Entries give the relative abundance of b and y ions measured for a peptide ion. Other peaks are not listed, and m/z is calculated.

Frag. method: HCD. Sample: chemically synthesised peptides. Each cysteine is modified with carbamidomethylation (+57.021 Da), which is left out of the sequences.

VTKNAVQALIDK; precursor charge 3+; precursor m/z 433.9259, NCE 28
x = 559.345 | rel_int = 100 | annotation = y5
x = 687.404 | rel_int = 86 | annotation = y6
x = 514.298 | rel_int = 73 | annotation = b5
x = 262.140 | rel_int = 71 | annotation = y2
x = 600.851 | rel_int = 65 | annotation = y11++
x = 375.224 | rel_int = 58 | annotation = y3
x = 488.308 | rel_int = 44 | annotation = y4
x = 550.327 | rel_int = 42 | annotation = y10++
x = 971.552 | rel_int = 31 | annotation = y9
x = 613.367 | rel_int = 29 | annotation = b6
x = 147.113 | rel_int = 23 | annotation = y1
x = 201.123 | rel_int = 19 | annotation = b2
x = 857.509 | rel_int = 11 | annotation = y8
x = 371.216 | rel_int = 9 | annotation = b7++
x = 307.187 | rel_int = 8 | annotation = b6++
x = 786.472 | rel_int = 8 | annotation = y7
x = 257.653 | rel_int = 8 | annotation = b5++
x = 244.658 | rel_int = 5 | annotation = y4++
x = 812.462 | rel_int = 5 | annotation = b8
x = 741.425 | rel_int = 3 | annotation = b7
x = 406.735 | rel_int = 3 | annotation = b8++
x = 329.218 | rel_int = 2 | annotation = b3
x = 280.176 | rel_int = 1 | annotation = y5++
x = 393.740 | rel_int = 1 | annotation = y7++
x = 925.547 | rel_int = 1 | annotation = b9

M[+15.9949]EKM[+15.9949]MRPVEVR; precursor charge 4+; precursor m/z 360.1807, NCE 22
x = 274.187 | rel_int = 100 | annotation = y2
x = 403.230 | rel_int = 63 | annotation = y3
x = 175.119 | rel_int = 30 | annotation = y1
x = 518.243 | rel_int = 30 | annotation = b8++
x = 443.750 | rel_int = 29 | annotation = y7++
x = 387.879 | rel_int = 24 | annotation = y9+++
x = 430.893 | rel_int = 22 | annotation = y10+++
x = 517.268 | rel_int = 22 | annotation = y8++
x = 378.230 | rel_int = 15 | annotation = y6++
x = 345.181 | rel_int = 14 | annotation = y8+++
x = 420.182 | rel_int = 8 | annotation = b6++
x = 582.764 | rel_int = 5 | annotation = b9++
x = 405.180 | rel_int = 5 | annotation = b3
x = 468.709 | rel_int = 5 | annotation = b7++
x = 280.457 | rel_int = 4 | annotation = b6+++
x = 300.179 | rel_int = 4 | annotation = y5++
x = 277.085 | rel_int = 3 | annotation = b2
x = 137.597 | rel_int = 3 | annotation = y2++
x = 502.298 | rel_int = 3 | annotation = y4
x = 276.611 | rel_int = 2 | annotation = b4++

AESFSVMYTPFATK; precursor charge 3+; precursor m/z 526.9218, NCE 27
x = 201.087 | rel_int = 100 | annotation = b2
x = 563.319 | rel_int = 95 | annotation = y5
x = 827.430 | rel_int = 92 | annotation = y7
x = 282.163 | rel_int = 59 | annotation = y5++
x = 664.366 | rel_int = 48 | annotation = y6
x = 958.470 | rel_int = 45 | annotation = y8
x = 621.288 | rel_int = 35 | annotation = b6
x = 752.328 | rel_int = 34 | annotation = b7
x = 332.687 | rel_int = 28 | annotation = y6++
x = 522.219 | rel_int = 21 | annotation = b5
x = 147.113 | rel_int = 21 | annotation = y1
x = 288.119 | rel_int = 20 | annotation = b3

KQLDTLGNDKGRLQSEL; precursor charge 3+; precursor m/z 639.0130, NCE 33
x = 829.939 | rel_int = 100 | annotation = y15++
x = 802.442 | rel_int = 97 | annotation = y7
x = 132.102 | rel_int = 89 | annotation = y1
x = 773.397 | rel_int = 56 | annotation = y14++
x = 893.968 | rel_int = 49 | annotation = y16++
x = 586.320 | rel_int = 38 | annotation = b5
x = 608.818 | rel_int = 37 | annotation = y11++
x = 715.884 | rel_int = 36 | annotation = y13++
x = 930.537 | rel_int = 36 | annotation = y8
x = 1216.628 | rel_int = 33 | annotation = y11
x = 485.272 | rel_int = 29 | annotation = b4
x = 665.360 | rel_int = 29 | annotation = y12++
x = 257.161 | rel_int = 28 | annotation = b2
x = 465.772 | rel_int = 26 | annotation = y8++
x = 784.431 | rel_int = 24 | annotation = b14++
x = 892.469 | rel_int = 21 | annotation = b16++
x = 580.307 | rel_int = 19 | annotation = y10++
x = 1045.564 | rel_int = 19 | annotation = y9
x = 523.285 | rel_int = 18 | annotation = y9++
x = 370.245 | rel_int = 15 | annotation = b3
x = 589.319 | rel_int = 12 | annotation = y5
x = 699.404 | rel_int = 12 | annotation = b6
x = 663.860 | rel_int = 11 | annotation = b12++
x = 348.177 | rel_int = 10 | annotation = y3
x = 585.809 | rel_int = 10 | annotation = b11++
x = 720.402 | rel_int = 10 | annotation = b13++
x = 985.495 | rel_int = 9 | annotation = b9
x = 756.425 | rel_int = 9 | annotation = b7
x = 870.468 | rel_int = 9 | annotation = b8

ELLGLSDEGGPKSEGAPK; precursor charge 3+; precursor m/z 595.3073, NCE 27
x = 714.852 | rel_int = 100 | annotation = y15++
x = 629.799 | rel_int = 73 | annotation = y13++
x = 771.394 | rel_int = 48 | annotation = y16++
x = 686.341 | rel_int = 21 | annotation = y14++
x = 243.134 | rel_int = 21 | annotation = b2
x = 244.166 | rel_int = 9 | annotation = y2
x = 586.283 | rel_int = 8 | annotation = y12++
x = 528.770 | rel_int = 6 | annotation = y11++
x = 464.248 | rel_int = 3 | annotation = y10++
x = 372.224 | rel_int = 2 | annotation = y4
x = 356.218 | rel_int = 2 | annotation = b3
x = 927.489 | rel_int = 2 | annotation = y10
x = 413.239 | rel_int = 2 | annotation = b4
x = 588.299 | rel_int = 1 | annotation = y6
x = 813.446 | rel_int = 1 | annotation = y8
x = 827.936 | rel_int = 1 | annotation = y17++
x = 870.468 | rel_int = 1 | annotation = y9
x = 526.324 | rel_int = 1 | annotation = b5
x = 1171.559 | rel_int = 1 | annotation = y12
x = 706.849 | rel_int = 1 | annotation = b14++
x = 1056.532 | rel_int = 1 | annotation = y11
x = 147.113 | rel_int = 1 | annotation = y1
x = 435.738 | rel_int = 1 | annotation = y9++
x = 1258.591 | rel_int = 1 | annotation = y13
x = 501.267 | rel_int = 1 | annotation = y5
x = 315.203 | rel_int = 1 | annotation = y3
x = 407.227 | rel_int = 1 | annotation = y8++
x = 613.356 | rel_int = 1 | annotation = b6
x = 819.404 | rel_int = 1 | annotation = b17++

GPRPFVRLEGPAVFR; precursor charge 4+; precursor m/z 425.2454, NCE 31
x = 555.314 | rel_int = 100 | annotation = b10++
x = 322.187 | rel_int = 32 | annotation = y2
x = 421.256 | rel_int = 29 | annotation = y3
x = 492.293 | rel_int = 21 | annotation = y4
x = 639.359 | rel_int = 18 | annotation = b12++
x = 526.804 | rel_int = 16 | annotation = b9++
x = 175.119 | rel_int = 10 | annotation = y1
x = 405.740 | rel_int = 3 | annotation = b7++
x = 295.176 | rel_int = 3 | annotation = y5++
x = 311.183 | rel_int = 2 | annotation = b3
x = 211.132 | rel_int = 2 | annotation = y3++
x = 603.841 | rel_int = 1 | annotation = b11++
x = 462.282 | rel_int = 1 | annotation = b8++
x = 572.335 | rel_int = 1 | annotation = y10++
x = 589.346 | rel_int = 1 | annotation = y5
x = 522.801 | rel_int = 1 | annotation = y9++
x = 351.538 | rel_int = 1 | annotation = b9+++
x = 515.300 | rel_int = 1 | annotation = y13+++
x = 161.597 | rel_int = 1 | annotation = y2++
x = 155.081 | rel_int = 1 | annotation = b2
x = 370.545 | rel_int = 1 | annotation = b10+++
x = 646.367 | rel_int = 1 | annotation = y6
x = 654.372 | rel_int = 1 | annotation = b6
x = 547.651 | rel_int = 1 | annotation = y14+++
x = 645.870 | rel_int = 1 | annotation = y11++
x = 688.893 | rel_int = 1 | annotation = b13++
x = 308.524 | rel_int = 1 | annotation = b8+++
x = 270.829 | rel_int = 1 | annotation = b7+++
x = 327.690 | rel_int = 1 | annotation = b6++
x = 694.396 | rel_int = 1 | annotation = y12++
x = 278.156 | rel_int = 1 | annotation = b5++
x = 156.095 | rel_int = 1 | annotation = b3++
x = 323.687 | rel_int = 1 | annotation = y6++
x = 204.621 | rel_int = 1 | annotation = b4++

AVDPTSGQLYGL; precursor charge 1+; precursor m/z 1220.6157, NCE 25
x = 1032.500 | rel_int = 100 | annotation = b10
x = 869.436 | rel_int = 100 | annotation = b9
x = 935.483 | rel_int = 63 | annotation = y9
x = 756.352 | rel_int = 56 | annotation = b8
x = 1050.510 | rel_int = 21 | annotation = y10
x = 1089.521 | rel_int = 21 | annotation = b11
x = 737.383 | rel_int = 10 | annotation = y7
x = 650.351 | rel_int = 8 | annotation = y6
x = 571.272 | rel_int = 7 | annotation = b6
x = 628.294 | rel_int = 6 | annotation = b7
x = 593.329 | rel_int = 5 | annotation = y5
x = 352.187 | rel_int = 3 | annotation = y3
x = 465.271 | rel_int = 3 | annotation = y4
x = 484.240 | rel_int = 3 | annotation = b5
x = 286.140 | rel_int = 2 | annotation = b3
x = 838.430 | rel_int = 2 | annotation = y8
x = 171.113 | rel_int = 1 | annotation = b2